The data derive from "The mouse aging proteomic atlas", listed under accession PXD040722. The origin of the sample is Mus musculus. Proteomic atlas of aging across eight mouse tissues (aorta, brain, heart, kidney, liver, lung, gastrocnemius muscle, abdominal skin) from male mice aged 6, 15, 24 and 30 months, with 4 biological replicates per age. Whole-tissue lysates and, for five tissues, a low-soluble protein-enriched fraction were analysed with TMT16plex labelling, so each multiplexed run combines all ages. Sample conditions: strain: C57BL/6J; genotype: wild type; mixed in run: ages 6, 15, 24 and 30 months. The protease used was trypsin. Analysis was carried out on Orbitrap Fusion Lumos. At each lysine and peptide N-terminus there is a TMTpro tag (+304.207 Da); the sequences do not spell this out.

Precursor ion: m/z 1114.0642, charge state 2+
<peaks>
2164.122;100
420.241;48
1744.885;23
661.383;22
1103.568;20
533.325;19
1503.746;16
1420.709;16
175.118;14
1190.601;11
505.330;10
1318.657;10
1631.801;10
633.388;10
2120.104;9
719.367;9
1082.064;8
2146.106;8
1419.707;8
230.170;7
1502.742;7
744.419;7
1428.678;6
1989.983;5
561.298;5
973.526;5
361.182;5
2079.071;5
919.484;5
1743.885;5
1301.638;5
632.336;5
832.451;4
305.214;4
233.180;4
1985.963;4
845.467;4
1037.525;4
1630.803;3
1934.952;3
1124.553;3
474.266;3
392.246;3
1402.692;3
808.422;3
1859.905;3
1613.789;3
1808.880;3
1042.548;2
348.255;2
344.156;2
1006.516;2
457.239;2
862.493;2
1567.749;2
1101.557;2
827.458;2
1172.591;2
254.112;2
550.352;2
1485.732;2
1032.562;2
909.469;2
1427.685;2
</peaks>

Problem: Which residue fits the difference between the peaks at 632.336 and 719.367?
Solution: Between the peaks lies a gap of 87.031, matching serine (S), for which the residue mass is 87.032.

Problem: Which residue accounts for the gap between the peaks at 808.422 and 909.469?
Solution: Measured gap 101.047 versus residue mass 101.048: a match to threonine (T).

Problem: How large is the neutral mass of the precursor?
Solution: It is 2226.114 Da, since (m/z − 1.00728) × 2 gives that value.

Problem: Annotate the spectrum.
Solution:
175.118 → y1
361.182 → y3
474.266 → y4
561.298 → y5
632.336 → y6
719.367 → y7
832.451 → y8
919.484 → y9
1006.516 → y10
1103.568 → y11
1190.601 → y12
1318.657 → y13
1419.707 → y14
420.241 → b1
533.325 → b2
661.383 → b3
808.422 → b4
909.469 → b5
1037.525 → b6
1124.553 → b7
344.156 → y3-NH3
457.239 → y4-NH3
1172.591 → y12-H2O
1301.638 → y13-NH3
1502.742 → y15-CH4SO
1630.803 → y16-CH4SO
1743.885 → y17-CH4SO
744.419 → b4-CH4SO
845.467 → b5-CH4SO
973.526 → b6-CH4SO
392.246 → a1
505.330 → a2
633.388 → a3
1082.064 → p-CH4SO++
305.214 → tag ion

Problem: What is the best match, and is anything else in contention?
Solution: DIQM[Oxidation]TQSPSSLSASLGER
Match confidence: 99%

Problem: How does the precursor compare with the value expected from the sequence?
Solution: With a calculated m/z of 1114.0634, the error comes to +0.7 ppm.